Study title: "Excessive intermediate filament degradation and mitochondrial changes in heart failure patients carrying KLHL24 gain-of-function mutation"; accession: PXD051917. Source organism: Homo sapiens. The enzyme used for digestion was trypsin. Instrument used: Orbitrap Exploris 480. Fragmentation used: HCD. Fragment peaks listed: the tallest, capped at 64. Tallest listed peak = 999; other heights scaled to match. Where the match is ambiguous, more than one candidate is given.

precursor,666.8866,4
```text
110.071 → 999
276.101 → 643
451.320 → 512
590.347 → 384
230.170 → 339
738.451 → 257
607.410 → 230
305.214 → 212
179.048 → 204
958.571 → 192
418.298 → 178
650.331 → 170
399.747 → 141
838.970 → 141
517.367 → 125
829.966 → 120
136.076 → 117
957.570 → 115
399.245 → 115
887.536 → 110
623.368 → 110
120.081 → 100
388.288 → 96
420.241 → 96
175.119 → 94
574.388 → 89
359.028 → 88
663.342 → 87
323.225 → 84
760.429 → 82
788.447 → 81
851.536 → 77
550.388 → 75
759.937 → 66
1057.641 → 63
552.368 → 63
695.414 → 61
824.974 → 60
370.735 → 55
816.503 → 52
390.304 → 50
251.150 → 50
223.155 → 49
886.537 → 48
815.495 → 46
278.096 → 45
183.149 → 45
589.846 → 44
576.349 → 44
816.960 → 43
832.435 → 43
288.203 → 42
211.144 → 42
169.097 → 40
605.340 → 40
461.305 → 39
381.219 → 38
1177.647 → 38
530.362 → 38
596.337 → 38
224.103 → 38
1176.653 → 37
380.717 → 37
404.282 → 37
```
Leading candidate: [TMTpro]-DTEPK[TMTpro]PLEGTHLMGVK[TMTpro]
P(correct): 99%
Modifications: a TMTpro tag on the N-terminus, a TMTpro tag on K5 and a TMTpro tag on K16
Calculated monoisotopic mass: 2663.5138 Da
Mass error: +1.3 ppm
Share of listed intensity explained: 47%
Bond coverage: 12 of 15
Protein: Ferroportin (SLC40A1, Q9NP59)
Neutral mass: 2663.517 Da
Explained peaks: 110.071 imm H | 183.149 internal PL-CO | 211.144 internal PL | 223.155 internal HL-CO | 251.150 internal HL | 305.214 whole tag | 420.241 b1 | 451.320 y1 | 530.362 internal PK[TMTpro] | 550.388 y2 | 590.347 b5²⁺ | 605.340 b11³⁺ | 607.410 y3 | 650.331 b3 | 695.414 b7²⁺ | 738.451 y4 | 759.937 b8²⁺ | 788.447 b9²⁺ | 829.966 b10-H2O²⁺ | 838.970 b10²⁺ | 851.536 y5